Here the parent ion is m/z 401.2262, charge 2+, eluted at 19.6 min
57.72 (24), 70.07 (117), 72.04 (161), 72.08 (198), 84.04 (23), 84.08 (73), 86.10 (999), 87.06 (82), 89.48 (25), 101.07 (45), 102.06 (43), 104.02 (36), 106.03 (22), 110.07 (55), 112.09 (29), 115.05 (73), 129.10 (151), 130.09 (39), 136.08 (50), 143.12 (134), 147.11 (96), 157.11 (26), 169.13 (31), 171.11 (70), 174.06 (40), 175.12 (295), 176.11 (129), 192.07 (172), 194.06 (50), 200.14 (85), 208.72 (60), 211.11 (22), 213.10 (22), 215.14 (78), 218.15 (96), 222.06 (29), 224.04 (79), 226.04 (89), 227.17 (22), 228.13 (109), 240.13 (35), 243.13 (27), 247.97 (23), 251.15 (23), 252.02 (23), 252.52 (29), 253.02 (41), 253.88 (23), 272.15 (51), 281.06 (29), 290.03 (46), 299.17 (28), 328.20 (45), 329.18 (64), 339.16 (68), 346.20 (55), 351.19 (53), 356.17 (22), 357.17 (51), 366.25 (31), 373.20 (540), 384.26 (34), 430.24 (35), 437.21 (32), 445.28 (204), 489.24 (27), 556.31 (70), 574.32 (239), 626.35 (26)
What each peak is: 147.11 [y(1)], 218.15 [y(2)], 346.20 [y(3)], 445.28 [y(4)], 574.32 [y(5)], 115.05 [b(2)], 228.13 [b(3)], 357.17 [b(4)], 129.10 [y(1)-H2O], 130.09 [y(1)-NH3], 328.20 [y(3)-H2O], 329.18 [y(3)-NH3], 556.31 [y(5)-H2O], 339.16 [b(4)-H2O], 87.06 [a(2)], 200.14 [a(3)], 143.12 [GL-CO internal], 171.11 [GL internal], 215.14 [LE-CO internal], 243.13 [LE internal], 299.17 [VQA internal], 72.08 [imm V], 84.04 [imm E-H2O], 84.08 [imm K-NH3], 86.10 [imm L/I], 101.07 [imm Q], 102.06 [imm E]
Putative peptide: GGLEVQAK
Match confidence: 0.99
Elemental formula: C34H60N10O12
Theoretical neutral mass: 800.4392 Da
Error: -1.7 ppm
Explained intensity: 54%
Cleavages seen: 6 of 7
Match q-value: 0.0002
Source protein: Ribosome biogenesis protein BRX1 homolog (Brix1, Q9DCA5)
Location: 10-17
Species: Mus musculus
Neutral mass: 800.438 Da
Order not fixed by the main ion series: none

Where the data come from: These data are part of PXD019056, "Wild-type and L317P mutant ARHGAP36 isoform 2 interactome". organism=Mus musculus. Sample details: strain: NIH-3T3; material: fibroblast cells; treatment: retroviral transduction of ARHGAP36-LAP; time: 24 hours after transduction; medium: DMEM with 10% calf serum; extract: LAP tandem affinity purification (anti-GFP and S-protein beads), on-bead digest. Peptides were produced with trypsin as the protease.